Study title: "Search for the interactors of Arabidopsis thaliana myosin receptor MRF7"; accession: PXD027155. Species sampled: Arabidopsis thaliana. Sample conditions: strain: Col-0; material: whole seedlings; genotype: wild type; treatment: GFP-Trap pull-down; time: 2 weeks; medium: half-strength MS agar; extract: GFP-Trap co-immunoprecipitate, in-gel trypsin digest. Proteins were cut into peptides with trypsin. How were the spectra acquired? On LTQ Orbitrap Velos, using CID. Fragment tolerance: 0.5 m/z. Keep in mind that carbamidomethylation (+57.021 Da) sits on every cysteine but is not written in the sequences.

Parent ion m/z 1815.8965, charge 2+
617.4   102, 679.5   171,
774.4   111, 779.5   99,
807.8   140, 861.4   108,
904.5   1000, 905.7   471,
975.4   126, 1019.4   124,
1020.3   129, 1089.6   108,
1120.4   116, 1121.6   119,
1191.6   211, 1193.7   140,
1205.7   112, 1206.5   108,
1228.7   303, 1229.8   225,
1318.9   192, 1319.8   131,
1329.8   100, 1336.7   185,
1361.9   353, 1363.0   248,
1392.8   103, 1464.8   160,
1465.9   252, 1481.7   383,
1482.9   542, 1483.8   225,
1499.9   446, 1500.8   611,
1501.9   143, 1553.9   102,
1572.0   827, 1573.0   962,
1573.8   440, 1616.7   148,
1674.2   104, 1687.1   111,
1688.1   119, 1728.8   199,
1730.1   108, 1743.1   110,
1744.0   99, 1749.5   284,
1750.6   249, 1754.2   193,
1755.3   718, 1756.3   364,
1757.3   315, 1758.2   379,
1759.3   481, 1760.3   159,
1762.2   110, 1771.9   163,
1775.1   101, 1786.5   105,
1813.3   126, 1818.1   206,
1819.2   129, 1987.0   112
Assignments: {"904.5": "y8", "1019.4": "y9 +D", "1120.4": "y10 +T", "1191.6": "y11 +A", "1361.9": "y13 +GL", "1572.0": "y15 +PL", "1687.1": "y16 +D", "1336.7": "b14", "1499.9": "b15 +Y", "1553.9": "y15-H2O", "1205.7": "b13-H2O", "1481.7": "b15-H2O", "1482.9": "b15-NH3", "1318.9": "b14-H2O or y25++", "905.7": "y8 iso1", "1363.0": "y13 iso1", "1483.8": "b15-NH3 iso1", "1573.0": "y15 iso1", "1688.1": "y16 iso1"}
Peptide matches:
1. VAGNGPLGEAEDLLYPGGSFDPLGLATDPEAFAELK - 90%
Mods: none; Calculated monoisotopic mass: 3629.7777 Da; Bond coverage: 9 of 35; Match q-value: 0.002; Measured neutral mass: 3629.778 Da; Order not fixed by the main ion series: V1-L14, P16-F20, P22-L23, G24-L25, P29-K36